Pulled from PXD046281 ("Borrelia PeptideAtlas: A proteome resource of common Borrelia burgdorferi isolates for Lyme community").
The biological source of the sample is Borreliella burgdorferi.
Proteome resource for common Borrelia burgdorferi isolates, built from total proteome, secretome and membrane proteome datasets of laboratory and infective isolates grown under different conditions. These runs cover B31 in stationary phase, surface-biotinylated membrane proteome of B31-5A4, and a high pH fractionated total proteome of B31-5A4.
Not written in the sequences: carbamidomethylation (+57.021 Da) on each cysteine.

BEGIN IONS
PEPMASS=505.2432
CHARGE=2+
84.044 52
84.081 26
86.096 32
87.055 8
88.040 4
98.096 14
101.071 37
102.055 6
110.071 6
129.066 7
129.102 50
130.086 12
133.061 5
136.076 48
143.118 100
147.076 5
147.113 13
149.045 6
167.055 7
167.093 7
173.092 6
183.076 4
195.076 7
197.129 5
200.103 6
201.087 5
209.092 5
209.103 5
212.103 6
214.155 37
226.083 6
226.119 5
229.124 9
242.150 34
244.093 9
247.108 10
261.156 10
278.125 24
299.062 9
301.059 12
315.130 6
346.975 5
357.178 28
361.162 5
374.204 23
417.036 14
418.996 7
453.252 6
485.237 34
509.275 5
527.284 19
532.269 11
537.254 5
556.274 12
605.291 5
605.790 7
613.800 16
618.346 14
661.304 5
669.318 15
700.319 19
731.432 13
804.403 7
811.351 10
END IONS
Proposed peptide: QIN(+0.98)N(+0.98)LDYK
P(correct): 85%
Not ruled out: other (15%)
PTMs: deamidation on N3 and deamidation on N4 | Matched intensity: 42% | Bond coverage: 4 of 7 | Order not fixed by the main ion series: Q1-I2, N4-D6
Explained peaks: imm. Q-NH3 (84.044), imm. K-NH3 (84.081), imm. L/I (86.096), imm. D (88.040), a1+ (101.071), y1-H2O+ (129.102), y1-NH3+ (130.086), imm. Y (136.076), y1+ (147.113), a2+ (214.155), b2+ (242.150), b3+ (357.178), b6+ (700.319)